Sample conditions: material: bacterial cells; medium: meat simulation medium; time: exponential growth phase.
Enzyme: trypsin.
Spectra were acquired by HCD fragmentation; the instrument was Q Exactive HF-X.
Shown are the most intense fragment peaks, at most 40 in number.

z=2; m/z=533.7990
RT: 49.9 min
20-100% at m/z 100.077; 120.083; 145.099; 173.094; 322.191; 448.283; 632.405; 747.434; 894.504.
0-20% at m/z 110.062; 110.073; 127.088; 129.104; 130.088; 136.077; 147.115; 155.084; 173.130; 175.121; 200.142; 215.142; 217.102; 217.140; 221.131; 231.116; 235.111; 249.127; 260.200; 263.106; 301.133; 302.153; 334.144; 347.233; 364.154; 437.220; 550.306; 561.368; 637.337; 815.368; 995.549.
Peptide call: ATFDALTSLK
Posterior probability: 99%
Modified residues: none | Formula: C48H79N11O16 | Calculated mass: 1065.5706 Da | Matched intensity: 79% | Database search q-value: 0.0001 | From protein: Small ribosomal subunit protein uS5 (rpsE, A0AB35FZU4) | Protein positions: 141-150 | Protein's organism: Leuconostoc gelidum
Fragment annotation: 147.115 [y1]; 260.200 [y2]; 347.233 [y3]; 448.283 [y4]; 561.368 [y5]; 632.405 [y6]; 747.434 [y7]; 894.504 [y8]; 995.549 [y9]; 173.094 [b2]; 129.104 [y1-H2O]; 130.088 [y1-NH3]; 155.084 [b2-H2O]; 302.153 [b3-H2O]; 145.099 [a2]; 215.142 [internal LT]; 221.131 [internal TF-CO]; 231.116 [internal TF-H2O]; 235.111 [internal FD-CO]; 249.127 [internal TF]; 263.106 [internal FD]; 334.144 [internal FDA]; 364.154 [internal TFD]; 120.083 [imm F]